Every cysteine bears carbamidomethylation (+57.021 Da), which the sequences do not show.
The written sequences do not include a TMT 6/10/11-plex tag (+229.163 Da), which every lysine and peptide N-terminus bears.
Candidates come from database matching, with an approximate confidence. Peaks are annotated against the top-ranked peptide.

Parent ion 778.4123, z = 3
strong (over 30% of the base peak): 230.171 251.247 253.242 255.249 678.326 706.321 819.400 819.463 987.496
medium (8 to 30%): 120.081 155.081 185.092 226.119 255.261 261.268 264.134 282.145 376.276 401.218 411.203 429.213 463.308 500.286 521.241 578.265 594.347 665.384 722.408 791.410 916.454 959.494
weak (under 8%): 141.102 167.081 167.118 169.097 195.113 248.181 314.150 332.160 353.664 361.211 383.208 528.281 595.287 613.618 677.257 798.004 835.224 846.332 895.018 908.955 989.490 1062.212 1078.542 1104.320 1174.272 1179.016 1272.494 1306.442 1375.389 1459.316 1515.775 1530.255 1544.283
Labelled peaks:
376.28 → y1 +K
463.31 → y2 +S
594.35 → y3 +M
665.38 → y4 +A
722.41 → y5 +G
819.46 → y6 +P
361.21 → b1 +M
521.24 → b2 +C
578.27 → b3 +G
706.32 → b4 +Q
819.40 → b5 +L
916.45 → b6 +P
987.50 → b7 +A
678.33 → a4
791.41 → a5
959.49 → a7
141.10 → int. PA-CO
155.08 → int. PG
167.08 → int. PS-H2O
167.12 → int. PP-CO
169.10 → int. PA
185.09 → int. PS
195.11 → int. PP
226.12 → int. PGA
264.13 → int. PPS-H2O
282.15 → int. PPS
314.15 → int. PSF-H2O
332.16 → int. PSF
401.22 → int. FVPG
429.21 → int. PPSF
528.28 → int. PPSFV
120.08 → imm F
230.17 → whole tag
Interpretation: MCGQLPAPPSFVPGAMSK
Est. probability: 0.99
Competing matches: none
Chemical formula: C98[13C]8H171N23[15N]2O27S3; Calculated monoisotopic mass: 2332.2147 Da; Intensity explained: 72%; Bond coverage: 13 of 17; Residues the ladder does not order: P8-V12

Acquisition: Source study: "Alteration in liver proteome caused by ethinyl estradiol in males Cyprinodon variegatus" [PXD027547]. Organism(s): Cyprinodon variegatus. The protease here was trypsin. Analysis was carried out on LTQ Orbitrap Elite.